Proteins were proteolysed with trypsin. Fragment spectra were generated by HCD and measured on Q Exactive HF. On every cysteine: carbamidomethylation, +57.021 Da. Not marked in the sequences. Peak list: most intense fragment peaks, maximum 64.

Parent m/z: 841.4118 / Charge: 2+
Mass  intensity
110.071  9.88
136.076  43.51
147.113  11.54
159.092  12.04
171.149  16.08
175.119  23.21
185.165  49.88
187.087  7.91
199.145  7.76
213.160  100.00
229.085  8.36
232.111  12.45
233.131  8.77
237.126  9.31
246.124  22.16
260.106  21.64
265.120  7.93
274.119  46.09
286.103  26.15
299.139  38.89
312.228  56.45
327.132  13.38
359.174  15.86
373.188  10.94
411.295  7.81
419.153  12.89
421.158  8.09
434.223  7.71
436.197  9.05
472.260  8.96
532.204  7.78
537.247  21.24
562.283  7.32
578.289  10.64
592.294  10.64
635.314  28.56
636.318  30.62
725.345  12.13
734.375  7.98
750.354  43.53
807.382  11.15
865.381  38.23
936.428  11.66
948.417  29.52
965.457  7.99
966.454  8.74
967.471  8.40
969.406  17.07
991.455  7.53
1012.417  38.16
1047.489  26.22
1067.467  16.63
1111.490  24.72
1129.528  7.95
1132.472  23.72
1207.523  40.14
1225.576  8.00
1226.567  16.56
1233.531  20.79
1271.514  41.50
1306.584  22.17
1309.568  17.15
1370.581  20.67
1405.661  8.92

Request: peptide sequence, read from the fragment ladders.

Precursor neutral mass is 1680.809 Da (m/z 841.4118, charge state 2+).

y ions in order from the C-terminus, measured from water plus a proton (19.018):
y1 175.119: +156.101 = R
y3 436.197: +261.078 = tentatively C(+57.02) + T, or M(+15.99) + N, order unknown
y4 537.247: +101.050 = T
y5 636.318: +99.071 = V
y6 750.354: +114.036 = N
y7 865.381: +115.027 = a gap consistent with D
y8 1012.417: +147.036 = M(+15.99)
y9 1111.490: +99.073 = V
y10 1271.514: +160.024 = C(+57.02)
y11 1370.581: +99.067 = V
Remainder from the last y ion to MH+: 311.24 = an unassigned stretch

b series | from N-terminus | start H+ (1.007):
b2 213.160: +212.153 = tentatively L/I + V, order unknown
b3 312.228: +99.068 = V
b4 411.295: +99.067 = V

These singly charged ions give only part of the sequence: [212.153 Da]VVCVM(+15.99)[115.027 Da]NVT[261.078 Da]R.

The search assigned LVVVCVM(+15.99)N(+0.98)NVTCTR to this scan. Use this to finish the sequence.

- LV: calculated 212.152, observed 212.153
- N(+0.98): calculated 115.027, observed 115.027
- C(+57.02)T: calculated 261.078, observed 261.078
Peptide mass: 1680.800 Da (calculated).

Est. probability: 95%
Identified fragments: 175.119: y1, 436.197: y3, 537.247: y4, 636.318: y5, 750.354: y6, 865.381: y7, 1012.417: y8, 1111.490: y9, 1271.514: y10, 1370.581: y11, 213.160: b2, 312.228: b3, 411.295: b4, 948.417: y8-CH4SO, 1047.489: y9-CH4SO, 1207.523: y10-CH4SO, 1306.584: y11-CH4SO, 1405.661: y12-CH4SO, 185.165: a2, 359.174: internal-VVC